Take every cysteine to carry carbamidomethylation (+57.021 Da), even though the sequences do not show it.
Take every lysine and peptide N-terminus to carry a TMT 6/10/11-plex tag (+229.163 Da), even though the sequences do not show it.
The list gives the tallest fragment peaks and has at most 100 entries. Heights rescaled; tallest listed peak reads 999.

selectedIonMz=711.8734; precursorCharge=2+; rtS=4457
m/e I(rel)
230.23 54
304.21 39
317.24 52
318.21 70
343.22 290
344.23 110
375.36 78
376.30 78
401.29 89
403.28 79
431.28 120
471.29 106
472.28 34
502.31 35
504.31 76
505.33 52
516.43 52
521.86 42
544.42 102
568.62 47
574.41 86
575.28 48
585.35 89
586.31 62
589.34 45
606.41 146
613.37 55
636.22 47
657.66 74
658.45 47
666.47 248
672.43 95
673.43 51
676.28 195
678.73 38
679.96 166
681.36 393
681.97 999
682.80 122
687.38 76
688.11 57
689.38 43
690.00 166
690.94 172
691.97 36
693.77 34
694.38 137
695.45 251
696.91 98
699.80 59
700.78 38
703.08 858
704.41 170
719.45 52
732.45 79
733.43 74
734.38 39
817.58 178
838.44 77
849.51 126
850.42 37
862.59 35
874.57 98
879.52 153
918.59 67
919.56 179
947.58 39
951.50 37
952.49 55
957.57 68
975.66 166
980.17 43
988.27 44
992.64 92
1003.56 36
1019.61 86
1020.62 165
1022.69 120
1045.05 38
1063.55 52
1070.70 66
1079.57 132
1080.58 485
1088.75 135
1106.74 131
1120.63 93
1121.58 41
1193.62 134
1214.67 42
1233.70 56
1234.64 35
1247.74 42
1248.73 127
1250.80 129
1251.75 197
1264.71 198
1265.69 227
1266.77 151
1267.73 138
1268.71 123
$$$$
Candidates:
* SNLCLGTLCR 99%
Mods: only the fixed ones | Chemical formula: C55[13C]4H104N17[15N]O18S2 | Precursor error: +0.0 ppm | Bond coverage: 9 of 9 | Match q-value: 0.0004 | Organism: Homo sapiens
Marked peaks:
  318.21 y2-NH3
  403.28 a2
  431.28 b2 or y3-NH3
  516.43 a3
  544.42 b3
  589.34 y5-NH3
  606.41 y5
  687.38 b4-NH3
  703.08 precursor-H2O++
  704.41 b4
  719.45 y6
  817.58 b5
  862.59 y7-NH3
  874.57 b6
  879.52 y7
  947.58 a7
  957.57 b7-H2O
  975.66 b7
  992.64 y8
  1070.70 b8-H2O
  1088.75 b8
  1106.74 y9
  1248.73 b9

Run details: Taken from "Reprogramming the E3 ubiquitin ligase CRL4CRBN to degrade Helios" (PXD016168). Species sampled: Homo sapiens. Recorded for this sample: run type: fraction series; strain: Jurkat; material: cells; health: T-cell acute lymphoblastic leukemia cell line; time: 4 hours; tmt channels: vehicle (DMSO) x3, ALV1 1 µM, ALV2 1 µM; fraction: 18. For digestion, trypsin was used. Note that the data were acquired on Orbitrap Fusion Lumos with CID fragmentation. Fragment m/z values are accurate only to about 0.5.